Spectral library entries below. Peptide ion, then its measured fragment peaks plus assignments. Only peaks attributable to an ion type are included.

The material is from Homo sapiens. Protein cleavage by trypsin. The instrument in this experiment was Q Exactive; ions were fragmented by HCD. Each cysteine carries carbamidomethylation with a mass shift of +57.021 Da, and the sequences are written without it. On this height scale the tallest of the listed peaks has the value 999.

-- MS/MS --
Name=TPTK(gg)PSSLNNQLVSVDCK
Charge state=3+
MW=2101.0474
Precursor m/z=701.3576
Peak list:
307.144  999 (y2)
608.273  976 (y5)
707.342  802 (y6)
820.427  446 (y7)
422.171  359 (y3)
199.108  318 (b2)
147.113  312 (y1)
129.103  266 (y1-H2O)
171.113  245 (a2)
542.296  195 (b4)
521.240  189 (y4)
201.124  170 (internal SL)
633.315  164 (b11-NH3²⁺)
173.129  160 (internal SL-CO)
101.072  131 (imm Q)
130.087  129 (y1-NH3)
524.285  127 (b4-H2O)
243.109  126 (internal NQ)
187.108  124 (internal VS)
569.282  122 (b10-NH3²⁺)
641.826  115 (b11²⁺)
159.113  107 (internal VS-CO)
613.297  104 (internal PSSLNN)
577.796  100 (b10²⁺)
229.093  92 (internal NN)
276.065  91 (internal DC)
185.165  89 (internal LV-CO)
441.247  88 (internal PTK(gg))
290.117  86 (y2-NH3)
926.494  83 (b8)
228.135  75 (internal LN)
1040.538  74 (b9)
242.150  74 (internal QL)
289.133  73 (y2-H2O)
344.194  69 (internal TK(gg))
133.044  66 (imm C(cam))
214.155  64 (internal QL-CO)
300.156  64 (b3)
272.124  63 (internal PSS)
499.254  63 (internal PSSLN)
931.455  59 (y8-NH3)
185.093  57 (internal PS)
181.098  55 (b2-H2O)
354.175  53 (y6²⁺)
357.152  53 (internal NNQ)
302.135  51 (internal SVD)
698.371  51 (b12²⁺)
465.740  50 (y8-H2O²⁺)
254.114  50 (internal PSS-H2O)
948.491  48 (y8)
282.145  48 (b3-H2O)
213.160  47 (internal LV)
Match confidence: 0.99